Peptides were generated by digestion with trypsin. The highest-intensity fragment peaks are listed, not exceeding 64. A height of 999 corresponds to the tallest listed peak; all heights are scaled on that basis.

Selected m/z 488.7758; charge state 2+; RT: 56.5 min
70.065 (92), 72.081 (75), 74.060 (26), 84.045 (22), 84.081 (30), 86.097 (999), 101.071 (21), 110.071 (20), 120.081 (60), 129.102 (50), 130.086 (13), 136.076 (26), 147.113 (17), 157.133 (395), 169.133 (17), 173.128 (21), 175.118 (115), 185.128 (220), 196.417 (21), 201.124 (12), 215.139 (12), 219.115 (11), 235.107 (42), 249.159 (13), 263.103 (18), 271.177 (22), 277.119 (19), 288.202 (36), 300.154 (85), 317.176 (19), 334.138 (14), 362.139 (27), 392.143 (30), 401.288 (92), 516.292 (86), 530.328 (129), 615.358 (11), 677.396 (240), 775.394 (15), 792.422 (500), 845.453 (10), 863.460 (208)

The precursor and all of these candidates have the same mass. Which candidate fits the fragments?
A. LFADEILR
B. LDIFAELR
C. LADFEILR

It is C, LADFEILR.

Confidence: high
Peak labels:
| m/z | ion |
|---|---|
| 175.118 | y1 |
| 288.202 | y2 |
| 401.288 | y3 |
| 530.328 | y4 |
| 677.396 | y5 |
| 792.422 | y6 |
| 863.460 | y7 |
| 185.128 | b2 |
| 300.154 | b3 |
| 271.177 | y2-NH3 |
| 775.394 | y6-NH3 |
| 845.453 | y7-H2O |
| 157.133 | a2 |
| 235.107 | DF-CO internal |
| 263.103 | DF internal |
| 277.119 | FE internal |
| 334.138 | ADF internal |
| 392.143 | DFE internal |
| 84.045 | E-H2O immonium |
| 86.097 | L/I immonium |
| 120.081 | F immonium |